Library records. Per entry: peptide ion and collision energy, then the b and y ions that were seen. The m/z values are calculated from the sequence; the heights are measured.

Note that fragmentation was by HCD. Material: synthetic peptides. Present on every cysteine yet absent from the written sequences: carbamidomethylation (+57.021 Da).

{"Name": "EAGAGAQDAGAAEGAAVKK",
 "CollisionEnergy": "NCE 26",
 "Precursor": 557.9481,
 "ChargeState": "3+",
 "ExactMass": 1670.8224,
 "peakList": [[1087.574, 2, "y12+"], [972.547, 2, "y11+"], [901.510, 4, "y10+"], [844.489, 1, "y9+"], [773.452, 4, "y8+"], [771.897, 3, "y18++"], [736.379, 33, "y17++"], [707.868, 8, "y16++"], [702.414, 3, "y7+"], [672.349, 100, "y15++"], [643.839, 20, "y14++"], [608.320, 23, "y13++"], [573.372, 4, "y6+"], [544.291, 11, "y12++"], [486.777, 4, "y11++"], [451.259, 2, "y10++"], [445.313, 1, "y4+"], [422.748, 1, "y9++"], [387.229, 1, "y8++"], [329.146, 1, "b4+"], [275.208, 2, "y2+"], [258.108, 2, "b3+"], [201.087, 4, "b2+"], [147.113, 2, "y1+"]]}

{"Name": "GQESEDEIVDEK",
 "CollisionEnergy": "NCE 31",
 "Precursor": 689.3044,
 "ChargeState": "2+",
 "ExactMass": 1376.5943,
 "peakList": [[1192.522, 73, "y10+"], [1063.479, 76, "y9+"], [987.427, 3, "b9+"], [976.447, 26, "y8+"], [847.404, 46, "y7+"], [732.377, 18, "y6+"], [603.335, 21, "y5+"], [490.251, 48, "y4+"], [391.182, 51, "y3+"], [315.130, 20, "b3+"], [276.155, 32, "y2+"], [186.087, 100, "b2+"], [147.113, 14, "y1+"]]}

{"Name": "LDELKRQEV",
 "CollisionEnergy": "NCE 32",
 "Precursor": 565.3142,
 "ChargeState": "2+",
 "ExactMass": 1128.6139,
 "peakList": [[1016.537, 45, "y8+"], [1012.542, 3, "b8+"], [901.510, 46, "y7+"], [883.500, 11, "b7+"], [772.468, 52, "y6+"], [755.441, 13, "b6+"], [659.383, 84, "y5+"], [531.289, 52, "y4+"], [508.772, 100, "y8++"], [506.775, 34, "b8++"], [471.245, 7, "b4+"], [451.259, 62, "y7++"], [442.253, 58, "b7++"], [386.737, 33, "y6++"], [378.224, 2, "b6++"], [375.187, 3, "y3+"], [358.161, 56, "b3+"], [330.195, 3, "y5++"], [229.118, 73, "b2+"], [118.086, 5, "y1+"]]}

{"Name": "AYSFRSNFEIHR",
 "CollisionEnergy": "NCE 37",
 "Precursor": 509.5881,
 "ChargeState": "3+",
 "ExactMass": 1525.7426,
 "peakList": [[1102.495, 2, "b9+"], [902.448, 13, "y7+"], [826.384, 3, "b7+"], [815.416, 4, "y6+"], [728.360, 19, "y11++"], [701.373, 6, "y5+"], [646.828, 100, "y10++"], [603.312, 12, "y9++"], [554.305, 9, "y4+"], [529.778, 3, "y8++"], [425.262, 17, "y3+"], [312.178, 10, "y2+"], [235.108, 9, "b2+"], [175.119, 31, "y1+"], [156.593, 1, "y2++"]]}

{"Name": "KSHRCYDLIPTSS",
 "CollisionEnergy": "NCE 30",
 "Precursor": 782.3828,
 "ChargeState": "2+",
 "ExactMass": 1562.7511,
 "peakList": [[1173.583, 83, "b9+"], [1060.499, 21, "b8+"], [947.415, 17, "b7+"], [832.388, 2, "b6+"], [729.862, 5, "b12++"], [686.346, 5, "b11++"], [635.822, 5, "b10++"], [587.295, 36, "b9++"], [530.753, 29, "b8++"], [509.294, 2, "b4+"], [504.266, 4, "y5+"], [474.211, 9, "b7++"], [391.182, 100, "y4+"], [294.130, 7, "y3+"], [193.082, 6, "y2+"]]}

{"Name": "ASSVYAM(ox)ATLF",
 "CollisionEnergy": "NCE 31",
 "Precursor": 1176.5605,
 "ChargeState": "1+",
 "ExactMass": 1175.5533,
 "peakList": [[898.398, 40, "b9+"], [797.350, 35, "b8+"], [726.313, 79, "b7+"], [598.291, 34, "y5+"], [579.277, 100, "b6+"], [508.240, 93, "b5+"], [345.177, 63, "b4+"], [279.170, 13, "y2+"], [246.108, 17, "b3+"]]}

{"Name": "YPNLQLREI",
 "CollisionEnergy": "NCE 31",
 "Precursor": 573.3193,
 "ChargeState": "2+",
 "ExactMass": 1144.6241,
 "peakList": [[982.568, 39, "y8+"], [885.515, 100, "y7+"], [771.472, 49, "y6+"], [658.388, 49, "y5+"], [530.330, 35, "y4+"], [491.788, 96, "y8++"], [488.250, 3, "b4+"], [417.246, 17, "y3+"], [375.166, 8, "b3+"], [261.123, 14, "b2+"], [132.102, 4, "y1+"]]}

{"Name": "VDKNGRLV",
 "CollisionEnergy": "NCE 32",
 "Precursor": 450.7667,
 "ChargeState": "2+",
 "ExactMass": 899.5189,
 "peakList": [[801.458, 43, "y7+"], [783.447, 3, "b7+"], [686.431, 42, "y6+"], [558.336, 100, "y5+"], [444.293, 33, "y4+"], [401.233, 41, "y7++"], [392.227, 10, "b7++"], [387.271, 4, "y3+"], [343.719, 39, "y6++"], [335.685, 4, "b6++"], [231.170, 3, "y2+"], [215.103, 9, "b2+"], [118.086, 9, "y1+"]]}

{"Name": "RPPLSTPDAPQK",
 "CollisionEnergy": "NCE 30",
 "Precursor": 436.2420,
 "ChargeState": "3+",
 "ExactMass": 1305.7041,
 "peakList": [[843.421, 5, "y8+"], [756.389, 5, "y7+"], [655.341, 100, "y6+"], [652.378, 34, "b6+"], [558.288, 37, "y5+"], [551.330, 32, "b5+"], [478.756, 1, "y9++"], [464.298, 51, "b4+"], [443.261, 50, "y4+"], [378.698, 2, "y7++"], [372.224, 64, "y3+"], [351.214, 4, "b3+"], [328.174, 84, "y6++"], [326.692, 4, "b6++"], [276.169, 2, "b5++"], [275.171, 5, "y2+"], [254.161, 52, "b2+"], [176.111, 7, "b3++"], [147.113, 18, "y1+"]]}

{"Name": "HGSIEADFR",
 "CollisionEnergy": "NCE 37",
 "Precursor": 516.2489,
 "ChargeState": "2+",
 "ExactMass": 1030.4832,
 "peakList": [[894.432, 22, "y8+"], [837.410, 8, "y7+"], [750.378, 3, "y6+"], [710.310, 5, "b7+"], [637.294, 3, "y5+"], [595.283, 1, "b6+"], [524.246, 2, "b5+"], [508.251, 4, "y4+"], [395.204, 3, "b4+"], [322.187, 100, "y2+"], [282.120, 10, "b3+"], [195.088, 44, "b2+"], [175.119, 12, "y1+"]]}

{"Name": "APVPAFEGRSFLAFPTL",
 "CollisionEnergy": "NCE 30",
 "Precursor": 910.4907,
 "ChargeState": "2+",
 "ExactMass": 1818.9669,
 "peakList": [[1651.884, 6, "y15+"], [1552.816, 68, "y14+"], [1490.779, 46, "b14+"], [1455.763, 5, "y13+"], [1384.726, 9, "y12+"], [1343.711, 17, "b13+"], [1272.674, 8, "b12+"], [1237.658, 6, "y11+"], [1159.589, 3, "b11+"], [1108.615, 7, "y10+"], [1012.521, 1, "b10+"], [925.489, 2, "b9+"], [844.943, 3, "b16++"], [826.446, 1, "y15++"], [794.420, 2, "b15++"], [776.912, 15, "y14++"], [745.893, 5, "b14++"], [712.366, 1, "b7+"], [672.359, 10, "b13++"], [636.840, 6, "b12++"], [583.324, 1, "b6+"], [580.298, 2, "b11++"], [477.271, 22, "y4+"], [436.255, 3, "b5+"], [365.218, 3, "b4+"], [330.202, 100, "y3+"], [268.166, 23, "b3+"], [233.150, 14, "y2+"], [169.097, 53, "b2+"]]}

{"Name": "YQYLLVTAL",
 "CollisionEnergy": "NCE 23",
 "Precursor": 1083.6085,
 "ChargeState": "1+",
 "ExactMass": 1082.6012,
 "peakList": [[952.514, 60, "b8+"], [881.477, 44, "b7+"], [792.487, 6, "y7+"], [780.429, 100, "b6+"], [681.361, 68, "b5+"], [629.423, 5, "y6+"], [568.277, 35, "b4+"], [516.339, 8, "y5+"], [455.193, 19, "b3+"], [403.255, 2, "y4+"], [304.187, 3, "y3+"], [292.129, 11, "b2+"]]}

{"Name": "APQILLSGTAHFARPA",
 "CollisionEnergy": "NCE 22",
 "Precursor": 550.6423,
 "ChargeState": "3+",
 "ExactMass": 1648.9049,
 "peakList": [[789.941, 4, "y15++"], [741.415, 67, "y14++"], [732.410, 8, "b14++"], [723.440, 4, "b7+"], [698.373, 6, "y6+"], [677.385, 79, "y13++"], [636.408, 8, "b6+"], [620.844, 100, "y12++"], [564.301, 67, "y11++"], [561.314, 8, "y5+"], [545.306, 19, "b11++"], [523.324, 15, "b5+"], [507.759, 40, "y10++"], [464.243, 17, "y9++"], [414.246, 6, "y4+"], [410.240, 25, "b4+"], [349.690, 6, "y6++"], [297.156, 17, "b3+"], [187.108, 6, "y2+"], [169.097, 19, "b2+"]]}